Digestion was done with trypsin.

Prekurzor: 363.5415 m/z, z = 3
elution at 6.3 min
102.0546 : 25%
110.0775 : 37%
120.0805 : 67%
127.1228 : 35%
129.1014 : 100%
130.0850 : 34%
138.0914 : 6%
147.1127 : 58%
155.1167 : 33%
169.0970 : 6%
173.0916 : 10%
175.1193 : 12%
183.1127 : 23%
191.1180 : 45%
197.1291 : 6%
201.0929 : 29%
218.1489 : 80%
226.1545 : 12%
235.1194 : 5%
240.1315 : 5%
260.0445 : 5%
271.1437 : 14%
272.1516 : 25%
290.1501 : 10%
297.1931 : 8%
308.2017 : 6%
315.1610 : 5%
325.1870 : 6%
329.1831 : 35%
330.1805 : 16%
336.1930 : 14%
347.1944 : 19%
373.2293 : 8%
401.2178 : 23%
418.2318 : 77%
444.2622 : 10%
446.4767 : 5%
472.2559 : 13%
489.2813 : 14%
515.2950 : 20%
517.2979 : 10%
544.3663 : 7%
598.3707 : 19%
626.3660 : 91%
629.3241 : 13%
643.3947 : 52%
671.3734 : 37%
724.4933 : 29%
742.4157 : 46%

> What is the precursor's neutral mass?
1087.603 Da, obtained as 3 × (m/z − 1.00728).

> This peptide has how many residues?
Its length is 11 residues.

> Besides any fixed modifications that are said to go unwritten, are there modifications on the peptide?
Yes. Modification list: dehydration on T6.

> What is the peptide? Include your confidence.
KAFAAT[-18.0106]VAEAK (prob. 0.90)

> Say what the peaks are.
y1-H2O 129.10
y2 218.15
y4 418.23
imm. F 120.08
y1 147.11
b8 742.42
y7 671.37
y3-H2O 329.18
y1-NH3 130.09
imm. E 102.05
b2-NH3 183.11
b4-NH3 401.22
y3 347.19
b3-NH3 330.18
b5 489.28
b7++ 336.19
b5-NH3 472.26
y5 517.30
internal AFA 290.15
internal AAT[-18.0106]V 325.19

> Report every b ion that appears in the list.
b5, b7 and b8.

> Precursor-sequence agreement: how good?
Theoretical m/z 363.5415; mass error +0.1 ppm.

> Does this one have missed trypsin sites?
The number of missed sites is 1: after K1.